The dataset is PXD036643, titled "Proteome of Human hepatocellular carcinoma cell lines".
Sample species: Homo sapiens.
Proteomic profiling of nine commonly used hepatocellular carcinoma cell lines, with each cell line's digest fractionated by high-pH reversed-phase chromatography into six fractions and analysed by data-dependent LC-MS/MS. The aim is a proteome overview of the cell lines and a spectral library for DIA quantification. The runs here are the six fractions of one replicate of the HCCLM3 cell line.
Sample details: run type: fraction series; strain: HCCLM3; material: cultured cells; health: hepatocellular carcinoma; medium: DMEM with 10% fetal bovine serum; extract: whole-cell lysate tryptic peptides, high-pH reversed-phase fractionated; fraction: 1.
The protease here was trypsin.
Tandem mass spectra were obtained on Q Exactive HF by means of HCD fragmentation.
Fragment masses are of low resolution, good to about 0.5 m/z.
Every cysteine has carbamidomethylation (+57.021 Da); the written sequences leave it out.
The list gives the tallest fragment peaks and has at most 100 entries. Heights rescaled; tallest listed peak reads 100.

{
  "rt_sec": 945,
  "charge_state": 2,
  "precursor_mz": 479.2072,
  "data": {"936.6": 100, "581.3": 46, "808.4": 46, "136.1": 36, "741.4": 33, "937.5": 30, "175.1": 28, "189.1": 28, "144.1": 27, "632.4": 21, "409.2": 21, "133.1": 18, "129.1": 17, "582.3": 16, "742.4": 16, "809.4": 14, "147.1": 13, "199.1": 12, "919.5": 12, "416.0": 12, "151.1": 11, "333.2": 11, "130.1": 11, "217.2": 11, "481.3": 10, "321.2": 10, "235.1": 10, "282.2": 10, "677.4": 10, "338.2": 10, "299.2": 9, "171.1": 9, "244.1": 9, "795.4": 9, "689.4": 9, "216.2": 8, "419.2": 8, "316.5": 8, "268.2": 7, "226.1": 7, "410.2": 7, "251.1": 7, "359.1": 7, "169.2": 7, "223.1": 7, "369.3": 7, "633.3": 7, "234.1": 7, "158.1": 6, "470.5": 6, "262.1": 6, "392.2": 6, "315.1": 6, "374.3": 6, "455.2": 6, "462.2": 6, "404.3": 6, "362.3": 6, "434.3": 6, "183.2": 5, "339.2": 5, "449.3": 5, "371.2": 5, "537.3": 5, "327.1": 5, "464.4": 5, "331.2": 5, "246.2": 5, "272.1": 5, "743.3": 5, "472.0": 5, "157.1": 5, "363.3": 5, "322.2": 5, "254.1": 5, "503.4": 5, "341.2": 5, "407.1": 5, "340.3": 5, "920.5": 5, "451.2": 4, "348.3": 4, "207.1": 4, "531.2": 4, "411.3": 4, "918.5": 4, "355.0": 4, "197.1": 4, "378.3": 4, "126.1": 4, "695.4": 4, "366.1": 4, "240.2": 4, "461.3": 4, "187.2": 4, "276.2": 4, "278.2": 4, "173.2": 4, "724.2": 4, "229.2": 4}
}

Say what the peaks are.
y1 (175.1), y2 (338.2), y3 (409.2), y5 (581.3), y6 (741.4), b2 (217.2), y1-H2O (157.1), y1-NH3 (158.1), y2-NH3 (321.2), b2-H2O (199.1), b3-H2O (359.1), b5-H2O (531.2), a2 (189.1), Imm-Y (136.1), y3 13C (410.2), y5 13C (582.3), y6 13C (742.4)

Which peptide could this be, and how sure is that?
DTCTAAYR
Confidence: very high

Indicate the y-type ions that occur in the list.
y1, y2, y3, y5 and y6.

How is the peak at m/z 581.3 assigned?
The m/z 581.3 peak is y5, meaning the last 5 residues (TAAYR), charge 1+.